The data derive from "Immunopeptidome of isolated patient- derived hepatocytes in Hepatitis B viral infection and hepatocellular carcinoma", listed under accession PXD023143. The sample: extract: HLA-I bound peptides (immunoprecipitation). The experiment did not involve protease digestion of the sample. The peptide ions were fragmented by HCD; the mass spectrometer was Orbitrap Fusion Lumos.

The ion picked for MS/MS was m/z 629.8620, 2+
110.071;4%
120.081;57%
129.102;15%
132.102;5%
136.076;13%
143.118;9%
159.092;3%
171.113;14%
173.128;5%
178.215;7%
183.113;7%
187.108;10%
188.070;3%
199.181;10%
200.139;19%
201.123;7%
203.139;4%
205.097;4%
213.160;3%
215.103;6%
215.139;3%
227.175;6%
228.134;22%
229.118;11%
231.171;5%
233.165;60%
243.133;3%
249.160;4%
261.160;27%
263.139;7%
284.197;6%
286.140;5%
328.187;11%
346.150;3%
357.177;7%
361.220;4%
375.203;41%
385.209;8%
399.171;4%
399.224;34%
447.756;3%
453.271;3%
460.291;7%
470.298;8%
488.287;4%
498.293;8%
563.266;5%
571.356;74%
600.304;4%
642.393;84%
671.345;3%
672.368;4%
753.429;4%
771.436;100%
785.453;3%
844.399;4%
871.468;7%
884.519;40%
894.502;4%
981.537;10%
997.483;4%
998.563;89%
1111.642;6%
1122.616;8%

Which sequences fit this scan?
FLNLEAPISRV
Probability correct: 99%

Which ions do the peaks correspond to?
y_7+ at 771.436; y_9+ at 998.563; y_6+ at 642.393; y_5+ at 571.356; a_2+ at 233.165; F immonium at 120.081; b_3+ at 375.203; y_8+ at 884.519; b_2+ at 261.160; LN internal at 228.134; LN-CO internal at 200.139; y_9-NH3+ at 981.537; a_4+ at 460.291; IS-H2O internal at 183.113; NLE internal at 357.177; IS internal at 201.123; y_10+ at 1111.642; IS-CO internal at 173.128; y_7-H2O+ at 753.429; y_3+ at 361.220; b_5-NH3+ at 600.304; b_4+ at 488.287; LE internal at 243.133; LE-CO internal at 215.139; b_6-NH3+ at 671.345

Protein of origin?
2-oxoisovalerate dehydrogenase subunit beta, mitochondrial (BCKDHB, P21953), residues 350 to 360.